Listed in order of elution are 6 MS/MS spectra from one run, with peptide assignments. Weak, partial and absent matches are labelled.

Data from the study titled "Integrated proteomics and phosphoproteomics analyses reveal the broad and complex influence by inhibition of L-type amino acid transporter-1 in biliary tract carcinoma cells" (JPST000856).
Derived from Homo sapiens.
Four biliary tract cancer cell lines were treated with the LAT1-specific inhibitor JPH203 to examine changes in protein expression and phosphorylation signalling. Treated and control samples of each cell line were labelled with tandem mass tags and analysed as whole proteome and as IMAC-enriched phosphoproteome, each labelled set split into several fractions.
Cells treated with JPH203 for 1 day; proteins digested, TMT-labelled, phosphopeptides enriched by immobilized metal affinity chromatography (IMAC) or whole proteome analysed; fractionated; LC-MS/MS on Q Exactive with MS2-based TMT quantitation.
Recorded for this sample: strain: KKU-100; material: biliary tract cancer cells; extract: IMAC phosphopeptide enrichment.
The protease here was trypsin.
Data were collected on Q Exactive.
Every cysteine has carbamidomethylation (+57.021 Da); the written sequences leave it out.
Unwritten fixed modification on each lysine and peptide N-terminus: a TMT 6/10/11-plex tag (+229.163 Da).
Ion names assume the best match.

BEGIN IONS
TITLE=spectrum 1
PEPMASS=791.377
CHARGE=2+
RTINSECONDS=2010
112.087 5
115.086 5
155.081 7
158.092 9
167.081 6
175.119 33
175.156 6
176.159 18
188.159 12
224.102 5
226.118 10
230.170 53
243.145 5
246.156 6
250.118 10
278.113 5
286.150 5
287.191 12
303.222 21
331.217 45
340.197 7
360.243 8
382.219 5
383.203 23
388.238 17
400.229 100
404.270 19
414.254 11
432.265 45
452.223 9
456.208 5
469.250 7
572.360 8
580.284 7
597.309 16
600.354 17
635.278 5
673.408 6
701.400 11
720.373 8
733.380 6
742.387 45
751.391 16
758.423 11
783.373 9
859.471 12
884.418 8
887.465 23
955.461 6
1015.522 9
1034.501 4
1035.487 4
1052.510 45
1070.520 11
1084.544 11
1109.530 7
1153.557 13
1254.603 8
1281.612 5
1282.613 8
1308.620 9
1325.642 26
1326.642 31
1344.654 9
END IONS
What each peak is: 175.12 (y1 +R) | 246.16 (y2 +A) | 400.23 (y4 +PG) | 331.22 (b1 +T) | 432.27 (b2 +T) | 600.35 (b4 +PA) | 701.40 (b5 +T) | 758.42 (b6 +G) | 887.47 (b7 +E) | 1015.52 (b8 +Q) | 158.09 (y1-NH3) | 286.15 (y3-NH3) | 382.22 (y4-H2O) | 383.20 (y4-NH3) | 469.25 (y5-H3PO4) | 597.31 (y6-H3PO4) | 783.37 (y8-H3PO4) | 884.42 (y9-H3PO4) | 955.46 (y10-H3PO4) | 1052.51 (y11-H3PO4) | 1153.56 (y12-H3PO4) | 414.25 (b2-H2O) | 1084.54 (b9-H3PO4) | 303.22 (a1) | 404.27 (a2) | 572.36 (a4) | 673.41 (a5) | 859.47 (a7) | 742.39 (precursor-H3PO4 2+) | 155.08 (internal PG) | 226.12 (internal PGA) | 456.21 (internal PATGE) | 112.09 (imm(R-NH3)) | 230.17 (intact tag)
Matches:
  TTPATGEQS[Phospho]PGAR - 0.99
Chemical formula: C59[13C]4H106N18[15N]O26P
Share of listed intensity explained: 69%
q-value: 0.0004

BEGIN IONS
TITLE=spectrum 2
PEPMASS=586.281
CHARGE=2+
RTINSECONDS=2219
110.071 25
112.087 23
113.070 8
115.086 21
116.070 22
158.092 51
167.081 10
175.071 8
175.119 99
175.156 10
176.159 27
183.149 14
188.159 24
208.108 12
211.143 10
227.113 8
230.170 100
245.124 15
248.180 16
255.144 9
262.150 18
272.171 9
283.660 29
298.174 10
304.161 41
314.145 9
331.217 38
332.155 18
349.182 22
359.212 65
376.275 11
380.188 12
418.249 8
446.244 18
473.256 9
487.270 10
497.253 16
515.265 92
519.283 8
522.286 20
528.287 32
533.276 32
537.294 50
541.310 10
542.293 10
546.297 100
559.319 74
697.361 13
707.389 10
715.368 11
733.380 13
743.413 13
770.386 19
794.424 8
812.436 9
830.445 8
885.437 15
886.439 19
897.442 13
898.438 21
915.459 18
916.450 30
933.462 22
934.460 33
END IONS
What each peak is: 175.12 (y1 +R) | 262.15 (y2 +S) | 349.18 (y3 +S) | 559.32 (y5 +PL) | 359.21 (b1 +E) | 446.24 (b2 +S) | 158.09 (y1-NH3) | 245.12 (y2-NH3) | 332.16 (y3-NH3) | 541.31 (y5-H2O) | 542.29 (y5-NH3) | 715.37 (y7-H3PO4) | 515.27 (b3-H3PO4) | 812.44 (b6-H3PO4) | 331.22 (a1) | 418.25 (a2) | 537.29 (precursor-H3PO4 2+) | 298.17 (internal PLS) | 112.09 (imm(R-NH3)) | 230.17 (intact tag)
Matches:
  ESS[Phospho]PLSSR - 0.99
Chemical formula: C42[13C]4H80N12[15N]O20P
Share of listed intensity explained: 48%

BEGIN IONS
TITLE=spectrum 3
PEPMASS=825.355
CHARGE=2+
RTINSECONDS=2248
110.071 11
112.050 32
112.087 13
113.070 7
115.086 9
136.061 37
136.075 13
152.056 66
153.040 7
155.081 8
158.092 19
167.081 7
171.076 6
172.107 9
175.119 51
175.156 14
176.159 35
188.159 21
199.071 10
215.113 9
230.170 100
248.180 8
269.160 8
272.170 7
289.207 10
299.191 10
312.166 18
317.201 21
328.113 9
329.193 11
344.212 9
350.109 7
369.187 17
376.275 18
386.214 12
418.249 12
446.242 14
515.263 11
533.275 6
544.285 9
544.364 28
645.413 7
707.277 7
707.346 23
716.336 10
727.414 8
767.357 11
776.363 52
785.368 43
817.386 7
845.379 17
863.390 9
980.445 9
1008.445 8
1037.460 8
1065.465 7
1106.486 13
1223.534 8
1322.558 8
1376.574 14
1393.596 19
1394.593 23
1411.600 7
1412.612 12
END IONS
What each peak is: 175.12 (y1 +R) | 329.19 (y3 +PG) | 386.21 (y4 +G) | 544.29 (y6 +GT) | 707.35 (y7 +Y) | 980.45 (y10 +GSE) | 1037.46 (y11 +G) | 317.20 (b1 +S) | 446.24 (b2 +E) | 158.09 (y1-NH3) | 215.11 (y2-NH3) | 312.17 (y3-NH3) | 369.19 (y4-NH3) | 1106.49 (y12-H3PO4) | 515.26 (b3-H3PO4) | 716.34 (b6-H3PO4) | 845.38 (b7-H3PO4) | 1008.45 (b8-H3PO4) | 1065.47 (b9-H3PO4) | 1223.53 (b11-H3PO4) | 289.21 (a1) | 418.25 (a2) | 776.36 (precursor-H3PO4 2+) | 112.09 (imm(R-NH3)) | 136.08 (imm(Y)) | 230.17 (intact tag)
Matches:
  SES[Phospho]GGSEYGTGPGR - 0.90
  SESGGS[Phospho]EYGTGPGR - 0.10
These differ only in where the modification sits.
Chemical formula: C61[13C]4H102N18[15N]O29P
Share of listed intensity explained: 47%
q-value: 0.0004

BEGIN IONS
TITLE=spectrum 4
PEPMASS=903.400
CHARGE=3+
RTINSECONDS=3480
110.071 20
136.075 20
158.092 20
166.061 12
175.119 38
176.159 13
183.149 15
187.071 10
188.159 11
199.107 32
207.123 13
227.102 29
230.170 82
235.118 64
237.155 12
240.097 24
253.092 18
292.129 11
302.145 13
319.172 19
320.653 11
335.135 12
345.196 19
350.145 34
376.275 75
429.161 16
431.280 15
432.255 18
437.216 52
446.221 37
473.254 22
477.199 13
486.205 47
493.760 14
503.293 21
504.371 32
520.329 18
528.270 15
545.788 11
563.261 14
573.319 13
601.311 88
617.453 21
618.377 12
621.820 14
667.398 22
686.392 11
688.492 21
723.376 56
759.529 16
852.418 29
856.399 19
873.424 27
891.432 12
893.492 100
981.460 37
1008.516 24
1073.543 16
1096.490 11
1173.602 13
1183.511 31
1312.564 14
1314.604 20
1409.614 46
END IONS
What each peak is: 175.12 (y1 +R) | 319.17 (y3 +SG) | 432.26 (y4 +L) | 503.29 (y5 +A) | 723.38 (y7 +GY) | 852.42 (y8 +E) | 981.46 (y9 +E) | 1096.49 (y10 +D) | 1183.51 (y11 +S) | 1312.56 (y12 +E) | 1409.61 (y13 +P) | 237.16 (b2 2+ +SR) | 345.20 (b4 2+ +SE) | 486.21 (b6 2+ +S[Phospho]D) | 158.09 (y1-NH3) | 302.15 (y3-NH3) | 873.42 (b6-H3PO4) | 437.22 (b6-H3PO4 2+) | 477.20 (b6-H2O 2+) | 493.76 (b7-H3PO4 2+) | 1073.54 (b8-H3PO4) | 187.07 (internal EG) | 199.11 (internal PE-CO) | 227.10 (internal PE) | 292.13 (internal GYA) | 429.16 (internal PESD) | 136.08 (imm(Y)) | 230.17 (intact tag)
Matches:
  SRSES[Phospho]DLSQPESDEEGYALSGR - 0.45
  SRS[Phospho]ESDLSQPESDEEGYALSGR - 0.35
  S[Phospho]RSESDLSQPESDEEGYALSGR - 0.10
These differ only in where the modification sits.

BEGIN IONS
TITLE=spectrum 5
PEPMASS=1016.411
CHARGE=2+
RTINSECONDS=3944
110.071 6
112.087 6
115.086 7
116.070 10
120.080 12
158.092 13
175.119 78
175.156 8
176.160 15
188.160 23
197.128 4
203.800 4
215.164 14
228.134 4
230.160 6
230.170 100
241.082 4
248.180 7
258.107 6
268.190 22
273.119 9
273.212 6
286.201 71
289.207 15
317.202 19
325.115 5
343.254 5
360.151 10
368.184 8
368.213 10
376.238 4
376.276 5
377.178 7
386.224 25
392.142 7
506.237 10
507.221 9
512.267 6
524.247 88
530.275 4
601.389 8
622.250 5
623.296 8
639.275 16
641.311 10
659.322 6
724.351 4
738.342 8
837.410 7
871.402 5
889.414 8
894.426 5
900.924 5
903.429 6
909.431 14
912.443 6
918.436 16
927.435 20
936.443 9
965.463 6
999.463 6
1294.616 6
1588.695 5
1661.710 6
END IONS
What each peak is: 175.12 (y1 +R) | 377.18 (y3 +SD) | 524.25 (y4 +F) | 639.28 (y5 +D) | 738.34 (y6 +V) | 837.41 (y7 +V) | 965.46 (y8 +Q) | 317.20 (b1 +S) | 158.09 (y1-NH3) | 273.12 (y2-NH3) | 360.15 (y3-NH3) | 506.24 (y4-H2O) | 507.22 (y4-NH3) | 622.25 (y5-NH3) | 386.22 (b2-H3PO4) | 530.28 (b4-H3PO4) | 659.32 (b5-H3PO4) | 289.21 (a1) | 112.09 (imm(R-NH3)) | 120.08 (imm(F)) | 230.17 (intact tag)
Matches:
  SS[Phospho]GSET[Phospho]EQVVDFSDR - 0.60
  SSGS[Phospho]ET[Phospho]EQVVDFSDR - 0.40
These differ only in where the modification sits.

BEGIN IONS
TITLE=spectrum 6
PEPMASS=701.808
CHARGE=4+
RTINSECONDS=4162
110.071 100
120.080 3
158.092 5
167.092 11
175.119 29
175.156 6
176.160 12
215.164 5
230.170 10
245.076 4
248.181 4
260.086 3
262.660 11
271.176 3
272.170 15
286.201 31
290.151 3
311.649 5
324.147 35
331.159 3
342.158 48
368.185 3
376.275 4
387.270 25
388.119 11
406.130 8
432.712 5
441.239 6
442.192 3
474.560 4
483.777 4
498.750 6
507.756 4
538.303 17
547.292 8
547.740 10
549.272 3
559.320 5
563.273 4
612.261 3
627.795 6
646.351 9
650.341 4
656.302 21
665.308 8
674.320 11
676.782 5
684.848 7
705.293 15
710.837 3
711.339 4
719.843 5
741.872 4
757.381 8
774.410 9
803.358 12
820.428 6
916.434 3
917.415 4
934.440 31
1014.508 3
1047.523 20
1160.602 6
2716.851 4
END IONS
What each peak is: 175.12 (y1 +R) | 387.27 (y3 +VL) | 559.32 (y5 +GD) | 646.35 (y6 +S) | 774.41 (y7 +Q) | 934.44 (y8 +C) | 1047.52 (y9 +I) | 1160.60 (y10 +L) | 803.36 (y20 3+) | 158.09 (y1-NH3) | 271.18 (y2-NH3) | 757.38 (y7-NH3) | 916.43 (y8-H2O) | 917.42 (y8-NH3) | 311.65 (b3-H3PO4 2+) | 432.71 (b5-H3PO4 2+) | 547.74 (b7-H3PO4 2+) | 612.26 (b8-H3PO4 2+) | 676.78 (b9-H3PO4 2+) | 705.29 (b10-H3PO4 2+) | 245.08 (internal ED) | 260.09 (internal SGD) | 110.07 (imm(H)) | 230.17 (intact tag)
Matches:
  S[Phospho]RS[Phospho]IEDDEEGHLICQSGDVLR - 0.99
Chemical formula: C105[13C]4H181N32[15N]O47P2S
Share of listed intensity explained: 48%
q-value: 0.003